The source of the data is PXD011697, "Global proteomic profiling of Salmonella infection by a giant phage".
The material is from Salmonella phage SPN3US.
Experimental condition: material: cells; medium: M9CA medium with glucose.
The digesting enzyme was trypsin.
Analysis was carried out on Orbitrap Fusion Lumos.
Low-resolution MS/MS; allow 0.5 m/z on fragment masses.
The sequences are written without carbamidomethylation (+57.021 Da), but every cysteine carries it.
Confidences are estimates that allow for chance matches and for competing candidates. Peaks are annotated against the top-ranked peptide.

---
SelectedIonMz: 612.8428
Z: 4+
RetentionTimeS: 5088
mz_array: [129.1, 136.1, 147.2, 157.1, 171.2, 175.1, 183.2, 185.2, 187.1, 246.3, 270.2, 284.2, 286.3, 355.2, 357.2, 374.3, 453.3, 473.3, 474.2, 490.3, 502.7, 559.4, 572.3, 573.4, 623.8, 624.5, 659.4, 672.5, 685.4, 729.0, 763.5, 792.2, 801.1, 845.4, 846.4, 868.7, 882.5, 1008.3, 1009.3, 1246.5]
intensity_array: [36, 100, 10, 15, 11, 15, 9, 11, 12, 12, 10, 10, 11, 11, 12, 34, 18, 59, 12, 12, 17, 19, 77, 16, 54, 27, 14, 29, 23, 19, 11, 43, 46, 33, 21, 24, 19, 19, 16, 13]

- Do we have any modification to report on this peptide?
  No.

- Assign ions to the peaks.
  175.1 → y1
374.3 → y3
473.3 → y4
572.3 → y5
685.4 → y6
357.2 → b3
502.7 → b8(2+)
559.4 → b9(2+)
1246.5 → b10
623.8 → b10(2+)
672.5 → b11(2+)
729.0 → b12(2+)
801.1 → b14(2+)
882.5 → b15(2+)
659.4 → b17(3+)
157.1 → y1-H2O
183.2 → b2-H2O
792.2 → b14-H2O(2+)
453.3 → b7(2+) or y8(2+)
763.5 → b13-H2O(2+) or y14-H2O(2+)
136.1 → imm(Y)
474.2 → y4 iso1
573.4 → y5 iso1

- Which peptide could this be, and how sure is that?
  - SIRPWQHVLEPLSGYIVVAQR | 99%

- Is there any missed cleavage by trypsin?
  The peptide contains none.

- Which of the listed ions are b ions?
  b3, b8, b9, b10, b11, b12, b14, b15 and b17.

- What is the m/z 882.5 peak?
  m/z 882.5 is due to b15(2+), that is, the first 15 residues (SIRPWQHVLEPLSGY), charge 2+.